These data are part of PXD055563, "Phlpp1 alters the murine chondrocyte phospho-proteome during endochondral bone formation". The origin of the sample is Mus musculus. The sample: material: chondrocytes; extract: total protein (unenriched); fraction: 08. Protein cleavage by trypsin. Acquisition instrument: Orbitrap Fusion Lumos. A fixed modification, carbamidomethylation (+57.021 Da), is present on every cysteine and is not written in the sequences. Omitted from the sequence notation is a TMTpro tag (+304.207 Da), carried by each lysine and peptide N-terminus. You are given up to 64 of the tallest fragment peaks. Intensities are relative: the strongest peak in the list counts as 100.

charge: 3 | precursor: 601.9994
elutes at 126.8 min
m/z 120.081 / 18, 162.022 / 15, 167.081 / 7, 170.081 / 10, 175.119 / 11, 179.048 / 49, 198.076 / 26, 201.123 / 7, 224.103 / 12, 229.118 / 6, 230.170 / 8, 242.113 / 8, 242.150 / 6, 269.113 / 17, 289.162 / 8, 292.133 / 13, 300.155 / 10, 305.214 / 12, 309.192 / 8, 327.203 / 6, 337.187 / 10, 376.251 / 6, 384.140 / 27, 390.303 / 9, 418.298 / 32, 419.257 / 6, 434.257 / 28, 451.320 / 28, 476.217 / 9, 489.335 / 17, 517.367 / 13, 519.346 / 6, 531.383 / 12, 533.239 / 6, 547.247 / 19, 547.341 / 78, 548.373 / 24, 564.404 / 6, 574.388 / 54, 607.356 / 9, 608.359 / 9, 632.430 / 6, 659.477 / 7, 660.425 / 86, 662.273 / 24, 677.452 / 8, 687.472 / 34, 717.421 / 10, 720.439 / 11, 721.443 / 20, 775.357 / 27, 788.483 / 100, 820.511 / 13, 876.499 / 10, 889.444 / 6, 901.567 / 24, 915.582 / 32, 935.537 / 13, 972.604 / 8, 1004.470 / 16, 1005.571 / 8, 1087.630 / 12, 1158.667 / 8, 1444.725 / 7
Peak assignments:
| m/z | ion |
|---|---|
| 179.048 | y1 +C |
| 292.133 | y2 +I |
| 476.217 | y4 +PS |
| 533.239 | y5 +G |
| 434.257 | b1 +E |
| 547.341 | b2 +L |
| 660.425 | b3 +L |
| 788.483 | b4 +Q |
| 901.567 | b5 +L |
| 972.604 | b6 +A |
| 1087.630 | b7 +D |
| 1158.667 | b8 +A |
| 519.346 | a2 |
| 632.430 | a3 |
| 224.103 | internal GPS-H2O |
| 242.113 | internal GPS |
| 242.150 | internal ALG |
| 300.155 | internal LAD |
| 305.214 | cleaved tag |
Best hit: ELLQLADALGPSIC (0.99)
PTMs: only the fixed ones; Elemental formula: C73[13C]7H135N17[15N]2O25S; Calculated monoisotopic mass: 1802.9773 Da; Error: -0.5 ppm; Backbone bonds with an ion: 12 of 13; Species: Mus musculus; Precursor neutral mass: 1802.976 Da